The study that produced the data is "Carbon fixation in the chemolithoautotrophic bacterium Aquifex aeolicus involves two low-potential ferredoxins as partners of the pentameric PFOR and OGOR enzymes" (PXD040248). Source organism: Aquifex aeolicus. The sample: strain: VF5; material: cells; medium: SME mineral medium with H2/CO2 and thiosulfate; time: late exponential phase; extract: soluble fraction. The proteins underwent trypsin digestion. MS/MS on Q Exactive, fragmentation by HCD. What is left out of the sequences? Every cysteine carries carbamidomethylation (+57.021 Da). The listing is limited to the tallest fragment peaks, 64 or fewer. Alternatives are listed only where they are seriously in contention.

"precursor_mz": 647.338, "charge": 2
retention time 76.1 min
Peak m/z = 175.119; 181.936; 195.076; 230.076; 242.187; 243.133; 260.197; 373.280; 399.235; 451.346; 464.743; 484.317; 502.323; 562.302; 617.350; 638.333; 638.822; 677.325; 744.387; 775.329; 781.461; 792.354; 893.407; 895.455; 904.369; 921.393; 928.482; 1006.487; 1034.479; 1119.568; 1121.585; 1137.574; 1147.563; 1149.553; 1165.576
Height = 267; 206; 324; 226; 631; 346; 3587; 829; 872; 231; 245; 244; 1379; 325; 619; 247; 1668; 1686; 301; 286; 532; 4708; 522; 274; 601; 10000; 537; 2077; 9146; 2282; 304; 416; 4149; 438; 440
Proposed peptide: RLEYDDELLK
ID confidence: 99%
Also possible: nothing close
Mods: none
Calculated monoisotopic mass: 1292.6612 Da
Explained intensity: 90%
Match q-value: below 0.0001
Observed mass: 1292.661 Da
Residues the ladder does not order: L2-E3
Annotated peaks:
- b7, 921.393
- b8, 1034.479
- b6, 792.354
- b9, 1147.563
- y2, 260.197
- a9, 1119.568
- a8, 1006.487
- b5, 677.325
- prec-NH3++, 638.822
- y4, 502.323
- b3, 399.235
- y3, 373.280
- y2-H2O, 242.187
- y5, 617.350
- b7-NH3, 904.369
- y9, 1137.574
- internal LE, 243.133
- b4, 562.302
- b6-NH3, 775.329
- prec-H2O++, 638.333
- y4-H2O, 484.317